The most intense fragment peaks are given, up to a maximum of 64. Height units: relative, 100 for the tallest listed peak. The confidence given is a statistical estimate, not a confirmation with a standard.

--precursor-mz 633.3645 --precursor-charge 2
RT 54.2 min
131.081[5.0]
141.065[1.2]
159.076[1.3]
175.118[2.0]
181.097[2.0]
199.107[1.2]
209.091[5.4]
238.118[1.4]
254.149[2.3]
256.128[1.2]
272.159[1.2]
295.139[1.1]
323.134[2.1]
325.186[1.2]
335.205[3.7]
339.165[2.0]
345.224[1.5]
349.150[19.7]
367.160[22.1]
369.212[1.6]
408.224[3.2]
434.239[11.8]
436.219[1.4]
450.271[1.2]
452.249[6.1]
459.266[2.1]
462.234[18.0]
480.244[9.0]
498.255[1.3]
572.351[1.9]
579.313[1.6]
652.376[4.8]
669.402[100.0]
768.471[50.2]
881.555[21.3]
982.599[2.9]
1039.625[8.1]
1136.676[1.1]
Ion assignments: 175.118 [y1], 345.224 [y3], 459.266 [y4], 572.351 [y5], 669.402 [y6], 335.205 [y6(2+)], 768.471 [y7], 881.555 [y8], 982.599 [y9], 1039.625 [y10], 1136.676 [y11], 498.255 [b5], 652.376 [y6-NH3], 209.091 [b2-H2O], 367.160 [b4-H2O], 480.244 [b5-H2O], 579.313 [b6-H2O], 199.107 [a2], 256.128 [a3], 131.081 [internal GT-CO], 141.065 [internal GT-H2O], 159.076 [internal GT], 254.149 [internal GTI-H2O], 272.159 [internal GTI], 325.186 [internal PLN], 369.212 [internal PGTI]
Sequences that fit:
  EPGTIVPLNGLR: confident, 99%
Mods: none
Precursor error: +0.4 ppm
Intensity explained: 79%
Bond coverage: 10 of 11
Source protein: Aconitate hydratase A (acnA, P63433)
Neutral mass: 1264.714 Da
Order not fixed by the main ion series: G10-L11

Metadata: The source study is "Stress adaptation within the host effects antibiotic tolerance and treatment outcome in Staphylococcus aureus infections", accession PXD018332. The sample derives from Staphylococcus aureus. The sample: extract: insoluble protein fraction, trypsin digest. Digestion protease: trypsin. The instrument was Q Exactive.